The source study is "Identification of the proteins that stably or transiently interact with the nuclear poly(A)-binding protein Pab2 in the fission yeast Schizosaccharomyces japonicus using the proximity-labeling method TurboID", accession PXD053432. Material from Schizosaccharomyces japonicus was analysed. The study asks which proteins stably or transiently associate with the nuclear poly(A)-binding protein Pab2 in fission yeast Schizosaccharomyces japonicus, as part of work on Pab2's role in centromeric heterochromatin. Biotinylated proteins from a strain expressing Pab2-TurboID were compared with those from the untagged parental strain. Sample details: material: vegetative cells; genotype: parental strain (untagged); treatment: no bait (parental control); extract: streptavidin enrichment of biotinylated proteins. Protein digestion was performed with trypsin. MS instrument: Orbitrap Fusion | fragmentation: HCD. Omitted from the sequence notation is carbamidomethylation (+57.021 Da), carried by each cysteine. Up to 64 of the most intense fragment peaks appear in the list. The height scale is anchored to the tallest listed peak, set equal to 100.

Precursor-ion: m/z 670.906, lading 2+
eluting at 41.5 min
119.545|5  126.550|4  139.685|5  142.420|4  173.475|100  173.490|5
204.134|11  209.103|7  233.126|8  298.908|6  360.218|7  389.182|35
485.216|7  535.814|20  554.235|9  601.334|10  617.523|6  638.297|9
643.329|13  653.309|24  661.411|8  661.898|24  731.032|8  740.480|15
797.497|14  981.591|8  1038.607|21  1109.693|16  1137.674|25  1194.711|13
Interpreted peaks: y2 +GK at 204.134, y4 +GV at 360.218, y7 +GPS at 601.334, b6 at 740.480, b7 +G at 797.497, b9 +PS at 981.591, b10 +G at 1038.607, b11 +V at 1137.674, b12 +G at 1194.711, y11-NH3++ at 535.814, prec-H2O++ at 661.898, internal FGPS at 389.182
Peptide matches:
1) RPIILFGPSGVGK, 0.99
Molecular formula: C63H105N17O15; Calculated monoisotopic mass: 1339.7976 Da; Share of listed intensity explained: 45%; Protein match: Guanylate kinase (guk1, B6K7X5); Residues: 6-18; Organism: Schizosaccharomyces japonicus; Stretches of unproven order: R1-F6, P8-S9